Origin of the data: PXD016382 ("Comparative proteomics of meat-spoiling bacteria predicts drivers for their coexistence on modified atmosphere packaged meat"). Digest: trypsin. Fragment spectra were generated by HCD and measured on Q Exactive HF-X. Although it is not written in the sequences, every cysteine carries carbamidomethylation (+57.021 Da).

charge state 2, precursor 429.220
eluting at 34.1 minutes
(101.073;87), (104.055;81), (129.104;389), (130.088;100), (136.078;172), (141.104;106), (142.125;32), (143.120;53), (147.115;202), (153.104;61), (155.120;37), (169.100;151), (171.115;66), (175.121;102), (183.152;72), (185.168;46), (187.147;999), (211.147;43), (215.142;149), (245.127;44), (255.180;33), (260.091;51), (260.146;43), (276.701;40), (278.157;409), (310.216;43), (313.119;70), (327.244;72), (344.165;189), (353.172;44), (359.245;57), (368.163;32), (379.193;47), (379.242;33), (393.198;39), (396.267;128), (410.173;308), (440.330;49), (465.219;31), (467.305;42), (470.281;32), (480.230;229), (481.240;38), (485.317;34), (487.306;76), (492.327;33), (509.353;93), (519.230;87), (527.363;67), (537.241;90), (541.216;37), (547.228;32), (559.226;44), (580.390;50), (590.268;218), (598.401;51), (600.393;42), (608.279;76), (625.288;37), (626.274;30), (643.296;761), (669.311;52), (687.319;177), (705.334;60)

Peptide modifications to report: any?
Nope.

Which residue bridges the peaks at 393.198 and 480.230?
Delta = 87.032; match: serine (S) (residue mass 87.032).

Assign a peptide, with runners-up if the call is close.
TLYSMSR
Confidence: firm
Next best: none close

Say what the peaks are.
[(104.055, "imm. M"), (136.078, "imm. Y"), (175.121, "y1"), (187.147, "a2"), (215.142, "b2"), (245.127, "y2-NH3"), (393.198, "y3"), (480.230, "y4"), (625.288, "y5-H2O"), (626.274, "y5-NH3"), (643.296, "y5")]

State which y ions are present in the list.
y1, y3, y4 and y5.

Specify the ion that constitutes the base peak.
m/z 187.147 is assigned as a2, that is, the first 2 residues (TL), charge 1+, minus CO.

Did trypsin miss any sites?
Zero.